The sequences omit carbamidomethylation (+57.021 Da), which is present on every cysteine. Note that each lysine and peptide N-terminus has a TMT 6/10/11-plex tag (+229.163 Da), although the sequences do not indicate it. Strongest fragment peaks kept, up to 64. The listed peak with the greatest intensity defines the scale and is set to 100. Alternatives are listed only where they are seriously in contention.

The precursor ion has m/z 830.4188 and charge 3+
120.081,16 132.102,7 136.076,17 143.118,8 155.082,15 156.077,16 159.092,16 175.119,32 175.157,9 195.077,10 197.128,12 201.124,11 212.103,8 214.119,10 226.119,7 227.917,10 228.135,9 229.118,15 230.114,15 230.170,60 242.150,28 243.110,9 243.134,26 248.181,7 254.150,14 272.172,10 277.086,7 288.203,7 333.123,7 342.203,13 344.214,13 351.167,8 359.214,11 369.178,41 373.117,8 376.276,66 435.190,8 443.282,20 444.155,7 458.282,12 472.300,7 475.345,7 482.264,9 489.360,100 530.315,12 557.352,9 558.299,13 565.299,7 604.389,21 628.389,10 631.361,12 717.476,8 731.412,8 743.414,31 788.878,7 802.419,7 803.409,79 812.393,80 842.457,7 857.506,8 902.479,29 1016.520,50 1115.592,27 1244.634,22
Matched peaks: 132.102 y1 +L, 842.457 y8, 344.214 b1 +N, 443.282 b2 +V, 530.315 b3 +S, 631.361 b4 +T, 803.409 b6 +GD, 902.479 b7 +V, 1016.520 b8 +N, 1115.592 b9 +V, 1244.634 b10 +E, 242.150 y2-18, 243.134 y2-17, 226.119 int APG, 254.150 int PGV, 333.123 int M(+15.99)NA, 369.178 int PGVD, 482.264 int PGVDL, 230.170 intact tag
Best candidate: NVSTGDVNVEM(+15.99)NAAPGVDLTQL (confidence 98%)
Chemical formula: C101[13C]4H174N27[15N]O39S | Precursor error: +1.1 ppm | Backbone bonds with an ion: 11 of 21 | Observed mass: 2488.235 Da | Peptide ends: one end was not made by the enzyme | Residues whose order the peaks leave open: G5-D6, M11-A14, P15-Q21

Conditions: In terms of species, the sample is from Homo sapiens. Conditions of this sample: strain: HEK293; material: cell lysate; treatment: anti-myc co-immunoprecipitation (PMP22 bait); extract: anti-myc immunoprecipitate; method: TMT 6-plex, MudPIT LC-MS/MS. Digestion: trypsin. The data were collected using HCD fragmentation.